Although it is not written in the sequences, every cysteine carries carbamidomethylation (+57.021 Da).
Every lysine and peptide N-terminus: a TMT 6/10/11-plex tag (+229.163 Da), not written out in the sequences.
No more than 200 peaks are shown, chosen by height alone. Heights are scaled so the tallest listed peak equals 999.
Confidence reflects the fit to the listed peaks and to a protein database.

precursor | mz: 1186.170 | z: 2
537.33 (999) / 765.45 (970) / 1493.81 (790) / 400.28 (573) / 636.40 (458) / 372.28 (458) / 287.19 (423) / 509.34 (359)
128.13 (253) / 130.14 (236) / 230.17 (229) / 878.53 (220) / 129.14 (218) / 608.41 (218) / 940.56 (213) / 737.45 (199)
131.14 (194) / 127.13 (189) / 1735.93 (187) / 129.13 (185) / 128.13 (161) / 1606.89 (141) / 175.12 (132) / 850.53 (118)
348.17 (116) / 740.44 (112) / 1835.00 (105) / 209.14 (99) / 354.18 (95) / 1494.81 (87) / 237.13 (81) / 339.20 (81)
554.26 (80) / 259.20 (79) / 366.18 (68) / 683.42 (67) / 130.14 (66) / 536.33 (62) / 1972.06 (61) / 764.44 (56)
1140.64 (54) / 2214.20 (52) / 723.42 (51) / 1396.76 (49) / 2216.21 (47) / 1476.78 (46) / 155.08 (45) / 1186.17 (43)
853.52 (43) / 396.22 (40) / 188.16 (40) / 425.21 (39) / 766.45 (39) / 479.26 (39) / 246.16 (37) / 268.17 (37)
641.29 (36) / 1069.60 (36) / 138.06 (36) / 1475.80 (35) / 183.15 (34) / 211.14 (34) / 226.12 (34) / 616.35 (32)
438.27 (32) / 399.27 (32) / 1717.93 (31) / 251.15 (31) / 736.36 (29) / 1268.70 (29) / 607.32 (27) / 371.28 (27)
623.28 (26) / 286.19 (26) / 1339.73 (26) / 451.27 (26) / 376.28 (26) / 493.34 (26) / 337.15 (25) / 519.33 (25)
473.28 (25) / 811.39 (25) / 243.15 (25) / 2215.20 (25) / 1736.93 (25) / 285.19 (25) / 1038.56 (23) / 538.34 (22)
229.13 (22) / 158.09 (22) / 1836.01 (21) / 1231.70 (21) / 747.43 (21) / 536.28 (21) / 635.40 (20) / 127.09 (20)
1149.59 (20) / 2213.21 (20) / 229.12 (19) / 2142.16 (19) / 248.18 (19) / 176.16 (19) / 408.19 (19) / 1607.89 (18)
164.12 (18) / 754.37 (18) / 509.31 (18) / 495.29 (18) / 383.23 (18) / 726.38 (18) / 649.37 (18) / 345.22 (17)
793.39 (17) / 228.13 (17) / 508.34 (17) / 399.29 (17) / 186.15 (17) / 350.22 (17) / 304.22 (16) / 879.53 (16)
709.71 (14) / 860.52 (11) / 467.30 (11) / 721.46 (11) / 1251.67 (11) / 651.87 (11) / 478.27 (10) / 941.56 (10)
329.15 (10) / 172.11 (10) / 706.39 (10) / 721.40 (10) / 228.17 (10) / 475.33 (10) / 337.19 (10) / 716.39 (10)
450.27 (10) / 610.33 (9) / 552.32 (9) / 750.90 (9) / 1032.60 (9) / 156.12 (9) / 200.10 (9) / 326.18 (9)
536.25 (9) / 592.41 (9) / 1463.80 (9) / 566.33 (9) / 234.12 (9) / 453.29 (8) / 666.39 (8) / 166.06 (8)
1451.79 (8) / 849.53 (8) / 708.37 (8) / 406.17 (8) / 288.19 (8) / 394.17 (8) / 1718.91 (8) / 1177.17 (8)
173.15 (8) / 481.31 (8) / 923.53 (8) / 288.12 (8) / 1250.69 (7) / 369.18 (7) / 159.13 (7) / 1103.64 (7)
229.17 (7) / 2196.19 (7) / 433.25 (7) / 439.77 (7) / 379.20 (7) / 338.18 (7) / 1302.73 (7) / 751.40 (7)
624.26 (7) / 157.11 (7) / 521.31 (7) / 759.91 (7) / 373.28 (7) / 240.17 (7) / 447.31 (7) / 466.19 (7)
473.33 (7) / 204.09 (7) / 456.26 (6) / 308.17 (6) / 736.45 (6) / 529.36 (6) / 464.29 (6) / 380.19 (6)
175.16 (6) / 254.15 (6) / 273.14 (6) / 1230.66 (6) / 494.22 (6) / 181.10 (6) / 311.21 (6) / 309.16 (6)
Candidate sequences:
* GIHVEIPGAQAESLGPLQVAR, almost certain, 99%
Modifications: only the fixed ones; Molecular formula: C102[13C]4H176N29[15N]O31; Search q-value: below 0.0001; Observed mass: 2370.325 Da
Identified fragments:
y1+ 175.12
y2+ 246.16
y3+ 345.22
y4+ 473.28
y6+ 683.42
y7+ 740.44
y8+ 853.52
y9+ 940.56
y10+ 1069.60
y11+ 1140.64
y12+ 1268.70
y13+ 1339.73
y14+ 1396.76
y15+ 1493.81
y16+ 1606.89
y17+ 1735.93
y18+ 1835.00
y19+ 1972.06
b1+ 287.19
b2+ 400.28
b3+ 537.33
b4+ 636.40
b5+ 765.45
b6+ 878.53
b8+ 1032.60
b9+ 1103.64
b10+ 1231.70
b10++ 616.35
b11+ 1302.73
b11++ 651.87
b12++ 716.39
b13++ 759.91
y1-H2O+ 157.11
y1-NH3+ 158.09
y2-NH3+ 229.13
y4-NH3+ 456.26
y6-NH3+ 666.39
y7-NH3+ 723.42
y9-NH3+ 923.53
y12-H2O+ 1250.69
y12-NH3+ 1251.67
y15-H2O+ 1475.80
y15-NH3+ 1476.78
y17-H2O+ 1717.93
b3-H2O+ 519.33
b5-H2O+ 747.43
b6-H2O+ 860.52
b13-H2O++ 750.90
a1+ 259.20
a2+ 372.28
a3+ 509.34
a4+ 608.41
a5+ 737.45
a6+ 850.53
parent-H2O++ 1177.17
parent++ 1186.17
int(PG-CO) 127.09
int(PG) 155.08
int(AQ-CO) 172.11
int(IP-CO) 183.15
int(AQ) 200.10
int(HV-CO) 209.14
int(IP) 211.14
int(PGA) 226.12
int(QV) 228.13
int(VE) 229.12
int(HV) 237.13
int(IH) 251.15
int(IPG) 268.17
int(AES) 288.12
int(QAE) 329.15
int(PLQ) 339.20
int(HVE-H2O) 348.17
int(IHV) 350.22
int(PGAQ) 354.18
int(HVE) 366.18
int(GPLQ) 396.22
int(PGAQA) 425.21
int(PLQV) 438.27
int(IHVE) 479.26
int(PLQVA) 509.31
int(PGAQAE) 554.26
tag ion 230.17
reporter 127.13
reporter 128.13
reporter 128.13
reporter 129.13
reporter 129.14
reporter 130.14
reporter 130.14
reporter 131.14
b1+ 13C 288.19
a2+ 13C 373.28
b3+ 13C 538.34
b13-H2O++ 13C 751.40
b5+ 13C 766.45
b6+ 13C 879.53
y9+ 13C 941.56
y15+ 13C 1494.81
y16+ 13C 1607.89
y17+ 13C 1736.93
y18+ 13C 1836.01

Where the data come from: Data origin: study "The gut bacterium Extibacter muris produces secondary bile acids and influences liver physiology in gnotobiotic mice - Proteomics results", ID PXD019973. Sampled organism(s): Mus musculus. The sample: material: liver. Proteins were digested with trypsin. What were the spectra measured on? Q Exactive HF.